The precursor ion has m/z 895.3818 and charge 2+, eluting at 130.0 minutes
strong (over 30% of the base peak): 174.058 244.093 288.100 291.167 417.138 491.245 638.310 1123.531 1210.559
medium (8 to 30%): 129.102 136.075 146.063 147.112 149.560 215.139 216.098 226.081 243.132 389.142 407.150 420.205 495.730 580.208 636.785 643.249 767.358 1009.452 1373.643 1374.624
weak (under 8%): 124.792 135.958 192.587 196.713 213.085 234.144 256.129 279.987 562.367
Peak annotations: y1 147.112, y2 234.144, y3 291.167, y4 420.205, y5 491.245, y6 638.310, y7 767.358, y10 1123.531, y11 1210.559, b1 174.058, b2 288.100, b3 417.138, b4 580.208, y1-H2O 129.102, a1 146.063, a3 389.142, internal-IE-CO 215.139, internal-NE-CO 216.098, internal-NE-H2O 226.081, internal-IE 243.132, internal-NE 244.093, imm Y 136.075
Hits:
#1 [+42.0106]-MNEYSNIEEFAEGSK [99%]
PTMs: acetylation on the N-terminus; Monoisotopic mass: 1788.7512 Da; Explained intensity: 82%; Bond coverage: 12 of 14; Source protein: Heterogeneous nuclear ribonucleoprotein D-like (HNRNPDL, O14979); Observed mass: 1788.749 Da; Order taken from the database: N6-E8

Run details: The specimen is from Homo sapiens. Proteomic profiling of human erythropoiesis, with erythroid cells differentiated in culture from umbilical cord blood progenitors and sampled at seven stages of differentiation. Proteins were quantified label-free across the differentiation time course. Experimental condition: material: cord blood-derived erythroid cells; method: label-free, Q Exactive. Fragmentation by HCD.